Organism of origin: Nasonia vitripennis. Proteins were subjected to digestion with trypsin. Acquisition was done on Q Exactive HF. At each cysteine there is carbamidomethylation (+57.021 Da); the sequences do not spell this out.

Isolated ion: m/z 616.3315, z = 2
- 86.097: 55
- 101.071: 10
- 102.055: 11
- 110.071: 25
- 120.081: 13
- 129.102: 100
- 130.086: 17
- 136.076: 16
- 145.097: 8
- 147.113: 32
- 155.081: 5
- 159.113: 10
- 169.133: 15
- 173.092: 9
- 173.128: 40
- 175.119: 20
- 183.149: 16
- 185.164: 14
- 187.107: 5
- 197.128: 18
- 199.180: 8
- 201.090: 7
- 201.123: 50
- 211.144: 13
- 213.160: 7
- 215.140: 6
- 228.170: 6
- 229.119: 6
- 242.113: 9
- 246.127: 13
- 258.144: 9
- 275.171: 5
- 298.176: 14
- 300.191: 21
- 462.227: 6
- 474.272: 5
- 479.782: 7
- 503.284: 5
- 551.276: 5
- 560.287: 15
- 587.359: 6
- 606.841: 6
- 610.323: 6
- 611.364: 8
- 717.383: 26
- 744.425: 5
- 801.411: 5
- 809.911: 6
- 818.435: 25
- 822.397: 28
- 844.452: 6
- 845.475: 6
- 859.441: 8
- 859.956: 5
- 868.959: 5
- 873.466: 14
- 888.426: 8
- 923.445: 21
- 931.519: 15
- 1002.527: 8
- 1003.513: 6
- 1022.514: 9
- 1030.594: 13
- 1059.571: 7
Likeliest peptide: ATSVEQLDLQK
Match probability: 99%
Molecular formula: C52H90N14O20; Calculated mass: 1230.6456 Da; Precursor mass error: +2.3 ppm; Share of listed intensity explained: 33%
Marked peaks: 147.11 -> y1, 275.17 -> y2, 503.28 -> y4, 744.43 -> y6, 873.47 -> y7, 1059.57 -> y9, 173.09 -> b2, 129.10 -> y1-H2O, 130.09 -> y1-NH3, 258.14 -> y2-NH3, 155.08 -> b2-H2O, 242.11 -> b3-H2O, 145.10 -> a2, 86.10 -> Imm-L/I, 101.07 -> Imm-Q, 102.06 -> Imm-E